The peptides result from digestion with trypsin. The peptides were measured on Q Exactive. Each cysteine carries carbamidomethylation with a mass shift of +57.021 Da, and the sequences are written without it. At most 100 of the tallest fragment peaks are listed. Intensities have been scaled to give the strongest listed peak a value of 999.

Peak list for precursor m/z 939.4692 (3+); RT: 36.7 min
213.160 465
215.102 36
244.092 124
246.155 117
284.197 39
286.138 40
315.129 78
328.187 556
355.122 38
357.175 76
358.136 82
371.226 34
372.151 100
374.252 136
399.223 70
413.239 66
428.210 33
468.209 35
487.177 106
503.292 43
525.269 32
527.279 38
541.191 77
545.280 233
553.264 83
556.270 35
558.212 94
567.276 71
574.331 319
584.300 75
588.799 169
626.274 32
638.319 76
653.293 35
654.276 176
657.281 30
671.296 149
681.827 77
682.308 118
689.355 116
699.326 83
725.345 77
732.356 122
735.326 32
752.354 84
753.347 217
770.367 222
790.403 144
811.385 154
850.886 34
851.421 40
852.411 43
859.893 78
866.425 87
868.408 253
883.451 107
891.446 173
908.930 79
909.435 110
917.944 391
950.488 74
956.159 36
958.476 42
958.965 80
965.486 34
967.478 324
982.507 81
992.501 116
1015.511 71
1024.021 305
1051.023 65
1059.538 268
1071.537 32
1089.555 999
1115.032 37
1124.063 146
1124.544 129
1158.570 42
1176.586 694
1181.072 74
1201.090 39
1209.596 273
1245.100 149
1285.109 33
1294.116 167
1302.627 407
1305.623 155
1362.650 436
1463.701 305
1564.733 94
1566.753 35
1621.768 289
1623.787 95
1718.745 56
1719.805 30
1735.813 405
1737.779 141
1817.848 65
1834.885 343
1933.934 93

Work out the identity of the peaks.
246.155: y2 +AR | 374.252: y3 +K | 503.292: y4 +E | 574.331: y5 +A | 689.355: y6 +D | 790.403: y7 +T | 891.446: y8 +T | 992.501: y9 +T | 1089.555: y10 +P | 545.280: y10(2+) | 1176.586: y11 +S | 588.799: y11(2+) | 1305.623: y12 +E | 1362.650: y13 +G | 681.827: y13(2+) | 1463.701: y14 +T | 732.356: y14(2+) | 1564.733: y15 +T | 1621.768: y16 +G | 811.385: y16(2+) | 1735.813: y17 +N | 868.408: y17(2+) | 1834.885: y18 +V | 917.944: y18(2+) | 1933.934: y19 +V | 967.478: y19(2+) | 1024.021: y20(2+) +L | 1059.538: y21(2+) +A | 1124.063: y22(2+) +E | 1181.072: y23(2+) +N | 1209.596: y24(2+) +G | 1245.100: y25(2+) +A | 1302.627: y26(2+) +D | 213.160: b2 +LV | 328.187: b3 +D | 399.223: b4 +A | 699.326: b7 +GNE | 770.367: b8 +A | 883.451: b9 +L | 982.507: b10 +V | 1071.537: y10-H2O | 1158.570: y11-H2O | 859.893: y17-NH3(2+) | 1817.848: y18-NH3 | 908.930: y18-H2O(2+) | 909.435: y18-NH3(2+) | 958.476: y19-H2O(2+) | 958.965: y19-NH3(2+) | 1015.511: y20-NH3(2+) | 1051.023: y21-NH3(2+) | 1201.090: y24-NH3(2+) | 1294.116: y26-NH3(2+) | 553.264: b6-NH3 | 682.308: b7-NH3 | 752.354: b8-H2O | 753.347: b8-NH3 | 866.425: b9-NH3 | 965.486: b10-NH3 | 1623.787: b17-NH3 | 371.226: a4 | 215.102: int(VD) | 244.092: int(NE) | 284.197: int(ALV) | 286.138: int(VDA) | 315.129: int(NEA) | 358.136: int(DAGN) | 372.151: int(AGNE) | 413.239: int(EALV)

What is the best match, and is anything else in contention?
  LVDAGNEALVVNGTTGESPTTTDAEKAR (confidence 0.99)

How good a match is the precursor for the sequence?
Computed m/z 939.4685, giving +0.8 ppm error.

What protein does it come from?
4-hydroxy-tetrahydrodipicolinate synthase (dapA, Q0RDU6), residues 27 to 54.